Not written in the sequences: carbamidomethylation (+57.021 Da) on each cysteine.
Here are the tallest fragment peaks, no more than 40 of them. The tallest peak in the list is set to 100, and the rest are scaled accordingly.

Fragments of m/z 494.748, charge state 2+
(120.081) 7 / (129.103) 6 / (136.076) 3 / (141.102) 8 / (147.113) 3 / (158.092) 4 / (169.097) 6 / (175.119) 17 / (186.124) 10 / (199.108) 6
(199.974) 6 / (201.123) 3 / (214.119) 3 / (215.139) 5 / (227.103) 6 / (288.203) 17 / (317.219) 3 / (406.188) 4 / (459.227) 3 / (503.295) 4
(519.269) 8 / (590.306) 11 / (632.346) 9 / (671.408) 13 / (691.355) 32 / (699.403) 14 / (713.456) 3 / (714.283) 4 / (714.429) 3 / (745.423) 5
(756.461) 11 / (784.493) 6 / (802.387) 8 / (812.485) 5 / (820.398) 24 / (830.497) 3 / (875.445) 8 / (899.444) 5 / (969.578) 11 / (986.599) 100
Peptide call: APETALCAR (confident, 99%)
Calculated monoisotopic mass: 987.4808 Da
Matched intensity: 32%
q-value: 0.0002
Protein match: Apamin (P01500)
Precursor neutral mass: 987.481 Da
Order not fixed by the main ion series: C7-A8
Peak identities: 141.102 is a2 | 158.092 is y1-NH3 | 169.097 is b2 | 175.119 is y1 | 406.188 is y3 | 459.227 is y8^2 | 519.269 is y4 | 590.306 is y5 | 691.355 is y6 | 802.387 is y7-H2O | 820.398 is y7 | 899.444 is y8-H2O

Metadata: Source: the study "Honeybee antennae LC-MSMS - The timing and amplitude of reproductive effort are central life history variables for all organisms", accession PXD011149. Material from Apis mellifera was analysed. The peptides result from digestion with trypsin. Measured on Q Exactive.